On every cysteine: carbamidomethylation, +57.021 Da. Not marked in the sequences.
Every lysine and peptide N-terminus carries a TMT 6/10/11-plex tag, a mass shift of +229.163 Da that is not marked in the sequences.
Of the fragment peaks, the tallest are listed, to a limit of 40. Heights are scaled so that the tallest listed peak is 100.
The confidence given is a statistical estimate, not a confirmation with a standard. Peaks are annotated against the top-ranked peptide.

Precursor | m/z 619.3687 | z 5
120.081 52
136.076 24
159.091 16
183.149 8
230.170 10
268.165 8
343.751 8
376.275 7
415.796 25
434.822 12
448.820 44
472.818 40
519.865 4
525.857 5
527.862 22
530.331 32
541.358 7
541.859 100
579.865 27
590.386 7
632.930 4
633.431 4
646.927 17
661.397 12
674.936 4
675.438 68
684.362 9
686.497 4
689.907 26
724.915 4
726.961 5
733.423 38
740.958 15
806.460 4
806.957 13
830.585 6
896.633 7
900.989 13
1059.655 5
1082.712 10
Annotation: 120.081 = imm. F, 136.076 = imm. Y, 159.091 = imm. W, 230.170 = tag ion, 268.165 = internal PIG, 343.751 = b2++, 376.275 = y1, 415.796 = y3++, 448.820 = b4++, 472.818 = y4++, 530.331 = y5++, 541.859 = b5++, 579.865 = y6++, 590.386 = b6++, 646.927 = b7++, 661.397 = y7++, 675.438 = b8++, 686.497 = b2, 689.907 = y8++, 724.915 = y9-NH3++, 733.423 = y9++, 740.958 = b9++, 806.957 = y10++, 830.585 = y3, 896.633 = b4, 900.989 = y12++, 1059.655 = y5, 1082.712 = b5
Possible sequences:
  VKPIWPIGMFSGYVDNPKK, 99%
Molecular formula: C136[13C]16H238N28[15N]4O33S | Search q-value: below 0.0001 | Taxon: Mus musculus | Precursor neutral mass: 3091.807 Da | Order taken from the database: V1-K2, P3-I4, P17-K18

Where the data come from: The sample was prepared from Mus musculus. The sample: strain: C57BL/6N; sex: male and female mixed in TMT set. Proteins were cut into peptides with trypsin. Data were collected with HCD fragmentation on Orbitrap Exploris 240.